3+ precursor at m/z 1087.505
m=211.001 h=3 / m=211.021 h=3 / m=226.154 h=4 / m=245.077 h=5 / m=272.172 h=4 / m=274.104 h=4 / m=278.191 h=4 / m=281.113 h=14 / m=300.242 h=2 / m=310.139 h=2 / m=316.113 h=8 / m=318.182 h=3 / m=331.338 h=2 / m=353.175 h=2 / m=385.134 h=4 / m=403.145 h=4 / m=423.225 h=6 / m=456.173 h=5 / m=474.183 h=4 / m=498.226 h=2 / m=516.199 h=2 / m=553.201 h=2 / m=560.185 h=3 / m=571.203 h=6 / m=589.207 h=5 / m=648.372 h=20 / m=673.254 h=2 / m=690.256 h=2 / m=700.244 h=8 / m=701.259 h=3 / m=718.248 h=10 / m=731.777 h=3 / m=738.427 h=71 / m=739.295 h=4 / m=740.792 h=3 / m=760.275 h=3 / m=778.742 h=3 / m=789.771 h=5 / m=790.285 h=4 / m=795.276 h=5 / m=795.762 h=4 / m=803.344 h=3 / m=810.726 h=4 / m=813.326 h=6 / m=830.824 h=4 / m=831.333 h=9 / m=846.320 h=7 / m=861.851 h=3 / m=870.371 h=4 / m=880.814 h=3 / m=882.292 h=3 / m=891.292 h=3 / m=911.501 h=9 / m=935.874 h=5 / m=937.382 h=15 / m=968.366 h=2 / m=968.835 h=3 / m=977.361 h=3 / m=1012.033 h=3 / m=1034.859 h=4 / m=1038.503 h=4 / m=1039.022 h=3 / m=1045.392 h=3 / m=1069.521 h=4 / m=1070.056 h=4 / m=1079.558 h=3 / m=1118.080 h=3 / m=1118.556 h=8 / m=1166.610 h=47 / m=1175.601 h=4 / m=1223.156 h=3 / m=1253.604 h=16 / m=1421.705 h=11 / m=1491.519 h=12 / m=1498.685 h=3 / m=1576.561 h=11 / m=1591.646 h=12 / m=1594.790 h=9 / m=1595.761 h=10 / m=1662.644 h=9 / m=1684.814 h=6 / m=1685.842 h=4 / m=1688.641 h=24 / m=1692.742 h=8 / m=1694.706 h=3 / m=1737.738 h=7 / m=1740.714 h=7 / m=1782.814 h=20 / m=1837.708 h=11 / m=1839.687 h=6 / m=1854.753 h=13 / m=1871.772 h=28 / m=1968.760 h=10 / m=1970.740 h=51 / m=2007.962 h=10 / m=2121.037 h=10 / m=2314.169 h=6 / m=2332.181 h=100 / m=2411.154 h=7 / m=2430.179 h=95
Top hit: SADEADELPPDLPKPPS[Phospho]PAPSSEDPGLAQPR - 99%
Modified residues: phosphorylation on S17; Formula: C137H215N36O54P; Matched intensity: 55%; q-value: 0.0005; Protein: Bromo adjacent homology domain-containing 1 protein (BAHD1, Q8TBE0); Location: 85-115; Neutral mass: 3259.493 Da; Stretches of unproven order: S1-D3, P13-K14, P15-S17, P18-A19, P20-S21, S22-D24, P25-Q29, P30-R31
Peak labels:
- 2332.181: y23-H3PO4
- 2430.179: y23
- 738.427: y7
- 1166.610: y23-H3PO4²⁺
- 648.372: int(PPDLPK)
- 1782.814: y17
- 1253.604: y12
- 1421.705: y14
- 2121.037: y20
- 2007.962: y19
- 718.248: b7
- 831.333: b8
- 1118.556: y21²⁺
- 316.113: int(ADE)
- 700.244: b7-H2O
- 813.326: b8-H2O
- 423.225: int(LPPD)
- 571.203: b6-H2O
- 1684.814: y17-H3PO4
- 245.077: int(DE)
- 589.207: b6
- 456.173: b5-H2O
- 1069.521: y10
- 385.134: b4-H2O
- 403.145: b4
- 474.183: b5
- 226.154: int(PK)
- 274.104: b3
- 272.172: y2
- 1223.156: y24-H3PO4²⁺
- 1012.033: y20-H3PO4²⁺
- 803.344: a8
- 1118.080: y22-H3PO4²⁺
- 310.139: int(PPD)
- 690.256: a7

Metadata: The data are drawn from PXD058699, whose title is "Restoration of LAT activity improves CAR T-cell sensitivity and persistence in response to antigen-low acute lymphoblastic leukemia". Species: Homo sapiens. Digestion enzyme: trypsin. The mass spectrometer used for acquisition was Q Exactive HF-X. Note that fragments of known charge are reported as if singly charged.